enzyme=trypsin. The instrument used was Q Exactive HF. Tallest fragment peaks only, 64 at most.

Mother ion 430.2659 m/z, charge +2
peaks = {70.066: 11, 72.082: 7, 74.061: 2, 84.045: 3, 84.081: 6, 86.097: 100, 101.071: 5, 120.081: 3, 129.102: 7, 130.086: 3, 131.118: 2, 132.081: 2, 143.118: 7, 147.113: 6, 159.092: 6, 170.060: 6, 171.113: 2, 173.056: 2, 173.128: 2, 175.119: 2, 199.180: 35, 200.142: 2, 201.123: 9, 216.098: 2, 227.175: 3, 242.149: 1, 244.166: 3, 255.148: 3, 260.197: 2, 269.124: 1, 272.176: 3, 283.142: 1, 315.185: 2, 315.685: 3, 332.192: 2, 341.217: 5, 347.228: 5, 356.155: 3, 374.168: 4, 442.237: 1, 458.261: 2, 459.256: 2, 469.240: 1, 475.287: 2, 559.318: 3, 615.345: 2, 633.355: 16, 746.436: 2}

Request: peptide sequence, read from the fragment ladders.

From precursor m/z 430.2659 and charge 2+, the neutral mass comes to 858.517 Da.

y fragments, read from the C-terminus, starting with one water and one proton (19.018):
y1 147.113: +128.095 = K
y2 260.197: +113.084 = L/I
y3 347.228: +87.031 = S
y4 475.287: +128.059 = Q
y6 633.355: +158.068 = possibly A + S, or G + T
y7 746.436: +113.081 = L/I
Delta (MH+ - last y): 113.09 = L/I

The steps fix LL<158.068>QSLK, where a mass stands for residues that they leave open. Leu and Ile weigh the same, so both are written L.

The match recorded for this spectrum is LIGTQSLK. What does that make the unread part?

GT accounts for the 158.068 gap (calc. 158.069).
Whole peptide: calculated 858.517 Da, measured 858.517.

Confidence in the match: 99%
Fragment ions: 74.061 = Imm-T, 84.045 = Imm-Q-NH3, 84.081 = Imm-K-NH3, 86.097 = Imm-L/I, 101.071 = Imm-Q, 129.102 = y1-H2O+, 130.086 = y1-NH3+, 143.118 = internal IG-CO, 147.113 = y1+, 171.113 = internal IG, 173.128 = internal SL-CO, 199.180 = a2+, 201.123 = internal SL, 216.098 = internal QS, 227.175 = b2+, 260.197 = y2+, 347.228 = y3+, 374.168 = internal GTQS, 458.261 = y4-NH3+, 475.287 = y4+, 615.345 = y6-H2O+, 633.355 = y6+, 746.436 = y7+